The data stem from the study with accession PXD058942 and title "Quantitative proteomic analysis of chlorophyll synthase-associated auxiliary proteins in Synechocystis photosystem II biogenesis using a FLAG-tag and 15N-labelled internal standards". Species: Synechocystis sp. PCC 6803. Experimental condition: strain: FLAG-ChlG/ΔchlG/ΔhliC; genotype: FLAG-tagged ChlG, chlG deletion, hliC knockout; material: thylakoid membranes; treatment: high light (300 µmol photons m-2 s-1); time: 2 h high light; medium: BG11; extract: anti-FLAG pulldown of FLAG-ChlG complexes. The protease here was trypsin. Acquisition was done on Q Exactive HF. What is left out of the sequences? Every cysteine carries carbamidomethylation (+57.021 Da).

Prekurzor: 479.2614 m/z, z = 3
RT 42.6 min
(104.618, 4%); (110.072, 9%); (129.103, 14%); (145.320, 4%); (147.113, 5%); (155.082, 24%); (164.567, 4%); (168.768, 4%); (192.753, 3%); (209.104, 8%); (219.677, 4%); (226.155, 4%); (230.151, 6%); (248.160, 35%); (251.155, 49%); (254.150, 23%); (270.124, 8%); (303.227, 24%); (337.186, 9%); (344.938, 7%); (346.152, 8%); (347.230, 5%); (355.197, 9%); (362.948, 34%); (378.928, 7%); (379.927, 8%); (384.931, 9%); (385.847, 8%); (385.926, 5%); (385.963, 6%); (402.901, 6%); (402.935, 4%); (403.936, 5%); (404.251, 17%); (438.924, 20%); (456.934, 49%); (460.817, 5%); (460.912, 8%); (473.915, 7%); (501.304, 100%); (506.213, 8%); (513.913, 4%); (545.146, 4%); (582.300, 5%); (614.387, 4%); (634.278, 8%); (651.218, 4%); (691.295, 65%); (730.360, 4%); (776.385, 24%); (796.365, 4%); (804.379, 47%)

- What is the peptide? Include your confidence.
  #1 EWAHQGLLPGVTK, 99%

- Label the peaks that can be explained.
  147.11 -> y1 | 248.16 -> y2 | 347.23 -> y3 | 404.25 -> y4 | 501.30 -> y5 | 251.16 -> y5^2+ | 614.39 -> y6 | 129.10 -> y1-H2O | 230.15 -> y2-H2O | 506.21 -> b4-H2O | 634.28 -> b5-H2O | 691.30 -> b6-H2O | 346.15 -> b6-H2O^2+ | 804.38 -> b7-H2O | 155.08 -> int(PG) | 209.10 -> int(AH) | 254.15 -> int(PGV) | 355.20 -> int(PGVT) | 110.07 -> H immonium